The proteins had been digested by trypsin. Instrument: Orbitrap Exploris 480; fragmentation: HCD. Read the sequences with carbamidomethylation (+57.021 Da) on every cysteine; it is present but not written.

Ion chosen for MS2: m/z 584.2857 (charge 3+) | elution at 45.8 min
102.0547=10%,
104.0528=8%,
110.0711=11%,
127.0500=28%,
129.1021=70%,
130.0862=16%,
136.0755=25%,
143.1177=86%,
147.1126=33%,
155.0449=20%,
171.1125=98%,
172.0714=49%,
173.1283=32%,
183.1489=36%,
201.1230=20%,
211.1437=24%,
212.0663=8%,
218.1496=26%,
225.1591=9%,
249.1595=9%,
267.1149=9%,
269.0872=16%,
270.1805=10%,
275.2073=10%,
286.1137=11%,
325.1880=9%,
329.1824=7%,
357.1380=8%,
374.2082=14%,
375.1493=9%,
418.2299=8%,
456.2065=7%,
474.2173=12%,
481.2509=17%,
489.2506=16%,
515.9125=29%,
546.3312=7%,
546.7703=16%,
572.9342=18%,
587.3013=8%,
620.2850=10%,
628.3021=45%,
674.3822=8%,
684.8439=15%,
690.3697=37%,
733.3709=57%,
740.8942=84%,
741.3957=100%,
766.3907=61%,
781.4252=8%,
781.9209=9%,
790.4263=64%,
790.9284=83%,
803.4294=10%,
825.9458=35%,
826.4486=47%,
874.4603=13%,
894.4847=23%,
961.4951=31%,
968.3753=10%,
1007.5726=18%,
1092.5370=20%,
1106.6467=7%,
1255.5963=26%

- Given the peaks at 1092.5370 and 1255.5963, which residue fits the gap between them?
  A gap of 163.0593 fits tyrosine (Y), residue mass 163.0633.

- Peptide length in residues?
  The peptide is 16 residues long.

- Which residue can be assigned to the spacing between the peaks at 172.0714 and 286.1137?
  The separation is 114.0423, consistent with asparagine (N) at residue mass 114.0429.

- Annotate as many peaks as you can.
  102.0547: Imm-E
104.0528: Imm-M
129.1021: y1-H2O
130.0862: y1-NH3
136.0755: Imm-Y
147.1126: y1
155.0449: b2-NH3
172.0714: b2
201.1230: y2-NH3
218.1496: y2
269.0872: b3-NH3
286.1137: b3
325.1880: internal-NPI
329.1824: y3-H2O
374.2082: internal-PIY
418.2299: y4
481.2509: y9++
489.2506: y13+++
546.7703: y10++
628.3021: y11++
674.3822: y6
684.8439: y12++
733.3709: y13++
803.4294: y7
874.4603: y8
961.4951: y9
1092.5370: y10
1255.5963: y11

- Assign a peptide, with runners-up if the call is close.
  GNNPIYMSAEQKAEAK (prob. 99%)